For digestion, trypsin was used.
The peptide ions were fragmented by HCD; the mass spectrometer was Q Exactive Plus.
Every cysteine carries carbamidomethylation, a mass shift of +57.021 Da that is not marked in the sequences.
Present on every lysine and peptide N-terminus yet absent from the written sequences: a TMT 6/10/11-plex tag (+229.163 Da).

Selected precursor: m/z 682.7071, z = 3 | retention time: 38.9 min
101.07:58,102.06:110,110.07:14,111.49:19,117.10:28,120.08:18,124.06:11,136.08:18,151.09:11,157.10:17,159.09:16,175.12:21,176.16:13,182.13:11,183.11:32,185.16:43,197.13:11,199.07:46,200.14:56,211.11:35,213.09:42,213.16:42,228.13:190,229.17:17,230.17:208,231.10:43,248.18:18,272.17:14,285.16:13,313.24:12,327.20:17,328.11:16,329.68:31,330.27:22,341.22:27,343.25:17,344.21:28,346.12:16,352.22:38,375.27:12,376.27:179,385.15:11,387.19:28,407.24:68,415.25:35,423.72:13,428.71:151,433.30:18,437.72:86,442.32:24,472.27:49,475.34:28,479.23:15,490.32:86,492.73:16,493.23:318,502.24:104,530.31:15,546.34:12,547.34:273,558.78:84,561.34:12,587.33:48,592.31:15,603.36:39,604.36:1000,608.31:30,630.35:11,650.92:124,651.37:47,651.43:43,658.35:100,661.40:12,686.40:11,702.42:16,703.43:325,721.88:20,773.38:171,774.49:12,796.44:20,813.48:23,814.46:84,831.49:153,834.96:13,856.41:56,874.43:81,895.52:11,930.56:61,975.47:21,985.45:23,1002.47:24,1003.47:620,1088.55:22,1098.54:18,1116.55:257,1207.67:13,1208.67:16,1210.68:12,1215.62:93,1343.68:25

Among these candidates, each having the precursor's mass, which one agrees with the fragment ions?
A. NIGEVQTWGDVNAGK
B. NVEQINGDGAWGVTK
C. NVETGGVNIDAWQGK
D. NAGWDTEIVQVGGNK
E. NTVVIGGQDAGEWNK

Option D.

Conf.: 0.99
Explained peaks: [(604.36, "y4"), (1003.47, "b7"), (703.43, "y5"), (547.34, "y3"), (1116.55, "b8"), (230.17, "tag ion"), (228.13, "int. VQ"), (376.27, "y1"), (773.38, "b5"), (831.49, "y6"), (102.06, "immonium E"), (658.35, "b4"), (1215.62, "b9"), (490.32, "y2"), (814.46, "y6-NH3"), (874.43, "b6"), (930.56, "y7"), (101.07, "immonium Q"), (856.41, "b6-H2O"), (200.14, "int. VQ-CO"), (472.27, "b3"), (587.33, "y4-NH3"), (231.10, "int. TE"), (185.16, "int. IV-CO"), (213.16, "int. IV"), (213.09, "int. TE-H2O"), (352.22, "y5^2"), (415.25, "b2"), (344.21, "b1"), (341.22, "int. IVQ"), (1343.68, "b10"), (985.45, "b7-H2O"), (1088.55, "a8"), (975.47, "a7"), (1098.54, "b8-H2O"), (327.20, "int. VQV"), (157.10, "int. VG"), (328.11, "int. DTE-H2O"), (159.09, "immonium W"), (346.12, "int. DTE"), (530.31, "y3-NH3"), (285.16, "int. QVG"), (630.35, "a4"), (686.40, "y5-NH3")]